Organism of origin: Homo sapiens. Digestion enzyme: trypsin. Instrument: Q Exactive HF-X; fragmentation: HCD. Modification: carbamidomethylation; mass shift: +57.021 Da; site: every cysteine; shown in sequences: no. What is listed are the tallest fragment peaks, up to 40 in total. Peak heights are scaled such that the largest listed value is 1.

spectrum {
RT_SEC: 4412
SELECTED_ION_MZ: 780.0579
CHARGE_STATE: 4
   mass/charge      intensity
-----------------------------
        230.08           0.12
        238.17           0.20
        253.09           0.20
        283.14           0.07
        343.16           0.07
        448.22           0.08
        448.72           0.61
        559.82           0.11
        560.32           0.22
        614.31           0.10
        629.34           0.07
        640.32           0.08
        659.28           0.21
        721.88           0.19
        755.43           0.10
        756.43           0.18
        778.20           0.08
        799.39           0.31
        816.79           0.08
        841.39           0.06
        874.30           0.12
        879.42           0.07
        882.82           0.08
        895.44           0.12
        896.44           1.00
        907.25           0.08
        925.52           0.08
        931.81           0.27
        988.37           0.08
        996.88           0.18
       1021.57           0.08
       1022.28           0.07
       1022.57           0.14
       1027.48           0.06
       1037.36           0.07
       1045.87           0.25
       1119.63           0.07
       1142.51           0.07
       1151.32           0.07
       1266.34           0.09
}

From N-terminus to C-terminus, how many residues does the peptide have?
Peptide length = 26 residues.

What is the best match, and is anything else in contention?
* DHNS(+79.97)EDEDEDK(+4.03)YADDIDMPGQNFDSK(+4.03) [0.99]

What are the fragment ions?
y2 at 238.17, b2 at 253.09, internal-PGQ at 283.14, y8^2+ at 448.72, y5 at 614.31, internal-PGQNFD at 659.28, b6 at 778.20, y7 at 799.39, b13^2+ at 816.79, b14^2+ at 874.30, y8-17 at 879.42, b15-98^2+ at 882.82, y8 at 896.44, b7 at 907.25, b15^2+ at 931.81, b16^2+ at 988.37, b17-98^2+ at 996.88, b8 at 1022.28, y9 at 1027.48, b17-17^2+ at 1037.36, b17^2+ at 1045.87, y10 at 1142.51, b9 at 1151.32, b10 at 1266.34

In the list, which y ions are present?
y2, y5, y7, y8, y9 and y10.

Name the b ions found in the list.
b2, b6, b7, b8, b9, b10, b13, b14, b15, b16 and b17.

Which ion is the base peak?
The peak at m/z 896.44 is assigned to y8, which represents the last 8 residues (PGQNFDSK), charge 1+.

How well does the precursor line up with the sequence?
Taking 780.0561 as the calculated m/z, the error equals +2.3 ppm.